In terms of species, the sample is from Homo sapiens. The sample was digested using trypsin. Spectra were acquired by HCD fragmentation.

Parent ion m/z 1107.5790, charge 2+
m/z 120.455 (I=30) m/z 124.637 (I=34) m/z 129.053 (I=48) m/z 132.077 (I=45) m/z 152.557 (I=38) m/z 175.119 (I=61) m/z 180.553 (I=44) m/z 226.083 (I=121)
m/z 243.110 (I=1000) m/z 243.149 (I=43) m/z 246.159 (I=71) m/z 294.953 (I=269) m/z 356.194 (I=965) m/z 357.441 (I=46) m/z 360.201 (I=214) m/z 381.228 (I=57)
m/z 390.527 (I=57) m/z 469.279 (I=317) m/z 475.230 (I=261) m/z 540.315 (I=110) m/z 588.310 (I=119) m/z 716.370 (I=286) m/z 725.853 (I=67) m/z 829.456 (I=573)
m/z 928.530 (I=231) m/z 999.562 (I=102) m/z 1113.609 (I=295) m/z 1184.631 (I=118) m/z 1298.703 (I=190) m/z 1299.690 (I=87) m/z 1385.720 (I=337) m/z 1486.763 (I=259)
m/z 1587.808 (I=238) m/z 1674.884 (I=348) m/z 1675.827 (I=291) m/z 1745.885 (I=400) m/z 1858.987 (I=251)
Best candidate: NQIIASTTSNANAVLQIDNAR (99%)
Formula: C91H156N30O34 | Theoretical neutral mass: 2213.1400 Da | Mass error: +1.5 ppm | Explained intensity: 81% | Cleavages seen: 19 of 20 | Measured neutral mass: 2213.143 Da
Fragment matches: 175.119 [y1] | 226.083 [b2-NH3] | 243.110 [b2] | 246.159 [y2] | 356.194 [b3] | 360.201 [y3] | 469.279 [b4] | 475.230 [y4] | 540.315 [b5] | 588.310 [y5] | 716.370 [y6] | 829.456 [b8] | 928.530 [y8] | 999.562 [y9] | 1113.609 [y10] | 1184.631 [y11] | 1298.703 [y12] | 1385.720 [b14] | 1486.763 [y14] | 1587.808 [y15] | 1745.885 [y17] | 1858.987 [y18]